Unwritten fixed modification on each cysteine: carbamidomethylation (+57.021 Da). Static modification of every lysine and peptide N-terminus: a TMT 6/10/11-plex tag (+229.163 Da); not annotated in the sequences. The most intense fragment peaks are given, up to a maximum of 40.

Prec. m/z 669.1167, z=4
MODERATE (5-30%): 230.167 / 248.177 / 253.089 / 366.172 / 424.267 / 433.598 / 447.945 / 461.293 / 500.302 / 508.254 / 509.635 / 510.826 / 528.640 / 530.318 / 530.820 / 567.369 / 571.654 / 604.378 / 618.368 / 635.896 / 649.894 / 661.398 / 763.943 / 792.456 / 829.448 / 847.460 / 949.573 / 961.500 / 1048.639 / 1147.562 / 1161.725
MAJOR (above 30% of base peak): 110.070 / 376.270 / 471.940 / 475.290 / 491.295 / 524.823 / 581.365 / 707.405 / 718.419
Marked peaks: immonium H 110.070, tag ion 230.167, int(HD) 253.089, int(LHD) 366.172, y1 376.270, b7+++ 433.598, b8+++ 471.940, b4++ 475.290, y2 491.295, b9+++ 509.635, b5++ 524.823, b10+++ 528.640, b11+++ 571.654, b6++ 581.365, y3 604.378, b7++ 649.894, y4 661.398, b8++ 707.405, y5 718.419, b9++ 763.943, b10++ 792.456, y6-H2O 829.448, y6 847.460, b4 949.573, y7 961.500, b5 1048.639, y9 1147.562, b6 1161.725
Match: KFSQVLHDIGENEGGIDK
Chance of being right: 99%
Also possible: none in contention
Formula: C110[13C]12H196N27[15N]3O36; Monoisotopic mass: 2672.4742 Da; Mass error: -13.6 ppm; Matched intensity: 89%; Bonds covered: 14 of 17; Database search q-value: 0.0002; Neutral mass: 2672.438 Da

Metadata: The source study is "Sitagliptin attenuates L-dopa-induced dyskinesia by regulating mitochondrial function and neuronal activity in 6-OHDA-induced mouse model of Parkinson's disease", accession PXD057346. Derived from Mus musculus. enzyme=trypsin. The instrument was Orbitrap Exploris 240, and the fragmentation method was HCD.